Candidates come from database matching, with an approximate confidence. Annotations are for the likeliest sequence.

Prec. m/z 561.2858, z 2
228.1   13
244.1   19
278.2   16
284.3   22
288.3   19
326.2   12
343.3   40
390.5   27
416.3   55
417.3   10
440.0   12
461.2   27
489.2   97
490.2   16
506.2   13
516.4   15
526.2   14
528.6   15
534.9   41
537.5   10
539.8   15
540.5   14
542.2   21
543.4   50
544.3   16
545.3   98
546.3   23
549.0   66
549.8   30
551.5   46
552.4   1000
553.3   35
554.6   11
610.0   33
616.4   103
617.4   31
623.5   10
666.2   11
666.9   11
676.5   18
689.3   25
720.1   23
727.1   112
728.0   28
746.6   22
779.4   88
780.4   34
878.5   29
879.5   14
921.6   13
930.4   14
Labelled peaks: 416.3 y3 +QLR; 545.3 y4 +E; 616.4 y5 +A; 779.4 y6 +Y; 390.5 y6^2+; 878.5 y7 +V; 343.3 b3 +QDV; 489.2 b4-17; 689.3 b6-17; 552.4 prec-18^2+; 417.3 y3 13C; 490.2 b4-17 13C; 546.3 y4 13C; 617.4 y5 13C; 780.4 y6 13C; 879.5 y7 13C
ID: QDVYAEQLR, 0.90
Elemental formula: C48H76N14O17
Backbone bonds with an ion: 5 of 8
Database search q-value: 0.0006

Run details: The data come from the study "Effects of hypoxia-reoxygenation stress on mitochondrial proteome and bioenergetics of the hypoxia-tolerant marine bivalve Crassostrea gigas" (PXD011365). The sample originates from Magallana gigas. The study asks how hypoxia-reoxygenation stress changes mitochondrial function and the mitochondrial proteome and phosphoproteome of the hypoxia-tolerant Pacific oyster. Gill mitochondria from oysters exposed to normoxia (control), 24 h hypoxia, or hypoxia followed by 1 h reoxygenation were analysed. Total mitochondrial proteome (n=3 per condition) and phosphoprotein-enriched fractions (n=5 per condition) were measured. Sample conditions: material: gill mitochondria; extract: phosphoprotein-enriched mitochondrial proteins. The proteins had been digested by trypsin. Fragment tolerance: 0.5 m/z.